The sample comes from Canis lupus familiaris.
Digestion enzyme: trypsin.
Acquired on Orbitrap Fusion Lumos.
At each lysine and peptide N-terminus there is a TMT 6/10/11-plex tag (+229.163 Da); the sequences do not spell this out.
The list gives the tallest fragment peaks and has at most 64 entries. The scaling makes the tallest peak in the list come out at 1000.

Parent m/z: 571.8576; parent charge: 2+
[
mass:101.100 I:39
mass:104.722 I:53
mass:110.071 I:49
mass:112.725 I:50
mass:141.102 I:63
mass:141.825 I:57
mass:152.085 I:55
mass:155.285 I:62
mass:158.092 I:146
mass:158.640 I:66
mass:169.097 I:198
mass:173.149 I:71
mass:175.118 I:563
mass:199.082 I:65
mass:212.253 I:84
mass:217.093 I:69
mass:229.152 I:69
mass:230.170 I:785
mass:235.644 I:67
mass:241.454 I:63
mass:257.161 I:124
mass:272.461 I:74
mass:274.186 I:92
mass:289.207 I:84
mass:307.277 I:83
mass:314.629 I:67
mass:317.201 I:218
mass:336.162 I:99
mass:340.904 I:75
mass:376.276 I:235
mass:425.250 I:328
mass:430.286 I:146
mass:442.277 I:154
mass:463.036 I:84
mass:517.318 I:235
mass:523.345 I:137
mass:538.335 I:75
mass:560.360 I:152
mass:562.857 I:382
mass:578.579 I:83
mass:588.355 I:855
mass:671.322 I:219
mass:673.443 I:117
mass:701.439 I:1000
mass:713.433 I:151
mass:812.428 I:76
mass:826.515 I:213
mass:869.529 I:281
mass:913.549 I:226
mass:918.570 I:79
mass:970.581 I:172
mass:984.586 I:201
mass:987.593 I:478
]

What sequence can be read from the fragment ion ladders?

For precursor m/z 571.8576 and charge 2+: neutral mass 1141.701 Da.

y ladder (C-terminus first), start = water + proton (19.018):
y1 175.118: +156.100 = R
y2 274.186: +99.068 = V
y4 442.277: +168.091 = a gap that may be A + P (this step gives no order)
y ion 713.433: +271.156 = residues not identified by this step
y ion 826.515: +113.082 = L/I
From the final y ion to the whole peptide (MH+): 316.19 = S with the terminal +229.16

b series read N-terminus first; origin at a proton (1.007):
b1 317.201: +316.194 = S with the terminal +229.16
b2 430.286: +113.085 = L/I
b3 517.318: +87.032 = S
b4 588.355: +71.037 = A
b5 701.439: +113.084 = L/I
b7 869.529: +168.090 = a gap that may be A + P (this step gives no order)
Step from the final b ion to the whole peptide (MH+ - H2O): 255.17 = a gap that may be R + V (this step gives no order)

From these steps alone: SLSAL{168.090}VR. Mass does not tell L from I, so L stands for either.

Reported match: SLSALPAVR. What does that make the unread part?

Gap 168.090 -> PA (168.090)
Peptide mass: 1141.702 Da (calculated).

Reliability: 99%
Fragment matches:
b5 701.44
b4 588.36
whole tag 230.17
y1 175.12
prec-H2O^2+ 562.86
y4-NH3 425.25
b7 869.53
b3 517.32
b1 317.20
y8 826.52
PA internal 169.10
y4 442.28
a4 560.36
y7 713.43
b2 430.29
y1-NH3 158.09
y2-NH3 257.16
a5 673.44
y2 274.19
a1 289.21
y5-NH3 538.34
PA-CO internal 141.10